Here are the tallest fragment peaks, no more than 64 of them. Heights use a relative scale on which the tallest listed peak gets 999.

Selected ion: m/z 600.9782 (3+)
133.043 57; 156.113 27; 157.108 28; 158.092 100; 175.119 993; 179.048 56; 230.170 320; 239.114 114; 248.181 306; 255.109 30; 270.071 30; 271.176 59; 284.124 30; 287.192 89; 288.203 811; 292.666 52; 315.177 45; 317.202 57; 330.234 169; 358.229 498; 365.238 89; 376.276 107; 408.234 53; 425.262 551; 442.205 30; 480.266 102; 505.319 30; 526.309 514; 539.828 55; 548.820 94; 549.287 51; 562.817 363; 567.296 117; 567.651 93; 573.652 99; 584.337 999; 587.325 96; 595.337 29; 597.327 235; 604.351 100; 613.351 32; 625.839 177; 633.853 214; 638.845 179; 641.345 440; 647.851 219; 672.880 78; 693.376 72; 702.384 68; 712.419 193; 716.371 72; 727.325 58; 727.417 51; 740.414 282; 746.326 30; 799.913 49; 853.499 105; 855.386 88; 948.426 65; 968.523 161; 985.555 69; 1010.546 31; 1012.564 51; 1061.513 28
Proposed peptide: (+229.16)-GAPEGVIDRC(+47.98)THIR, probability 85%
Monoisotopic mass: 1799.9151 Da
Intensity explained: 57%
Bonds covered: 11 of 13
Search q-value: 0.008
Observed mass: 1799.913 Da
Order taken from the database: P3-G5
Peak assignments: y(1) at 175.119, y(2) at 288.203, y(3) at 425.262, y(4) at 526.309, y(7) at 948.426, y(8) at 1061.513, b(1) at 287.192, b(2) at 358.229, b(5) at 641.345, b(6) at 740.414, b(7) at 853.499, b(8) at 968.523, b(9)^2 at 562.817, y(1)-H2O at 157.108, y(1)-NH3 at 158.092, y(2)-NH3 at 271.176, y(3)-NH3 at 408.234, a(2) at 330.234, a(5) at 613.351, a(6) at 712.419, internal-TH at 239.114, internal-PEG at 284.124, intact tag at 230.170

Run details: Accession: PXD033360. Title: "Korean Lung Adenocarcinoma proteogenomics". The specimen is from Homo sapiens. Sample details: material: lung tissue; clinical group: never-smoker lung adenocarcinoma without EGFR or ALK alteration; extract: tryptic peptides, high-pH reversed-phase fraction, global proteome; fraction: 18. The proteins were cleaved with trypsin. Acquisition details: instrument Q Exactive, fragmentation HCD.